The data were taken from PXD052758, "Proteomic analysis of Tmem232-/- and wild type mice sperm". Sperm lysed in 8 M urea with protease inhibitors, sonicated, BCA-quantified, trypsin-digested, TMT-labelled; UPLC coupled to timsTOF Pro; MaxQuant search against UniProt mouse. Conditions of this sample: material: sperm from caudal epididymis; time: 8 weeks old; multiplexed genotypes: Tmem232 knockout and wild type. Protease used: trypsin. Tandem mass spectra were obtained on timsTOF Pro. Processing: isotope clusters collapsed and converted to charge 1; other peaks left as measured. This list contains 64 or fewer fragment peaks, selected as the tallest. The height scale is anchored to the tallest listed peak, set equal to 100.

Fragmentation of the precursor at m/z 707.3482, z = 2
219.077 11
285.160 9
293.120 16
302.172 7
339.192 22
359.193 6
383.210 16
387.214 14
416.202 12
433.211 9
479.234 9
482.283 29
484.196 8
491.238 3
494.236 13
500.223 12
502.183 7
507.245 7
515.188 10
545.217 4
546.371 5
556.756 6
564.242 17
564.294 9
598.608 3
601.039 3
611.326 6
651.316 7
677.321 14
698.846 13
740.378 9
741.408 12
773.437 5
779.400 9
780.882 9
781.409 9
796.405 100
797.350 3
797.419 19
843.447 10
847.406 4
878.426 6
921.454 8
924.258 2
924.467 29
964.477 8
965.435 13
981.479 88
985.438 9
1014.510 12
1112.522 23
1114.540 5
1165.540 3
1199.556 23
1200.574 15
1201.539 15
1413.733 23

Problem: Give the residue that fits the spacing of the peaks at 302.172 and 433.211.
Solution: The peaks are 131.039 apart, matching methionine (M) with residue mass 131.040.

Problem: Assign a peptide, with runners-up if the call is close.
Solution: TISMGQGQEVHAR, probability 0.99

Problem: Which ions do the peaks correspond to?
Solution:
383.210,y3 +HAR
482.283,y4 +V
611.326,y5 +E
796.405,y7 +GQ
924.467,y8 +Q
981.479,y9 +G
491.238,y9++
1112.522,y10 +M
556.756,y10++
1199.556,y11 +S
302.172,b3 +TIS
433.211,b4 +M
964.477,y9-NH3
698.846,p-NH3++
219.077,int(SM)
494.236,int(QEVH)

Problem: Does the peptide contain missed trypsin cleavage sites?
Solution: No site was missed.